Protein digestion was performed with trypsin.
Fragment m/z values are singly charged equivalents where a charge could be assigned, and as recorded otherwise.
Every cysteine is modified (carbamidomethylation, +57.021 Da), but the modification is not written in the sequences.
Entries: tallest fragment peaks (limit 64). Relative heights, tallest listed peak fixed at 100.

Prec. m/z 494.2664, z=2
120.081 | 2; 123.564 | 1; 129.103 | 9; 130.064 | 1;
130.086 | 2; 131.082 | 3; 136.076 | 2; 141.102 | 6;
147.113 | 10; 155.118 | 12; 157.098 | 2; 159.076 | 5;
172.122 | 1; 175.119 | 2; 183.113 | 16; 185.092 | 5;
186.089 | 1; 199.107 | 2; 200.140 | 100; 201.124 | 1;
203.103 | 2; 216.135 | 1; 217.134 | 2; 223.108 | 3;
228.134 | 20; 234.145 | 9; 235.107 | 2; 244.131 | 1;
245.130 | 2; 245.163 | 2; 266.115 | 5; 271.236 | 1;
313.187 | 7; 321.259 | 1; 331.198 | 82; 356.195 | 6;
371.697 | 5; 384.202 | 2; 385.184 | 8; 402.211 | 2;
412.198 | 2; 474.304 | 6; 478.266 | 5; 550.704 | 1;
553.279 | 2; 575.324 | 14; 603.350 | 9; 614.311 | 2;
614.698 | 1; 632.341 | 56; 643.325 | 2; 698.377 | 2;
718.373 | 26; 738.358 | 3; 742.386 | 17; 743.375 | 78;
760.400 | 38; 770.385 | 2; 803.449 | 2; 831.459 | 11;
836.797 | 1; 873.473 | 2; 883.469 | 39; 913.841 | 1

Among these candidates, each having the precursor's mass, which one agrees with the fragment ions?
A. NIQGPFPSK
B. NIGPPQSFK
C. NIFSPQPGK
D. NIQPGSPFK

Chosen: A (NIQGPFPSK). How many b and y ions does each candidate match? 9 for A, 4 for B, 4 for C and 7 for D.

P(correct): 99%
Ion assignments:
a2: 200.140
y3: 331.198
y7-NH3: 743.375
y6: 632.341
y7: 760.400
b2: 228.134
y7-H2O: 742.386
y5: 575.324
y1: 147.113
y1-H2O: 129.103
y2: 234.145
y3-H2O: 313.187
b3: 356.195
y7-H2O++: 371.697
int PS: 185.092
y4: 478.266
int PS-CO: 157.098
y1-NH3: 130.086
int PF-CO: 217.134
int PF: 245.130
imm. F: 120.081
y2-H2O: 216.135
int QG: 186.089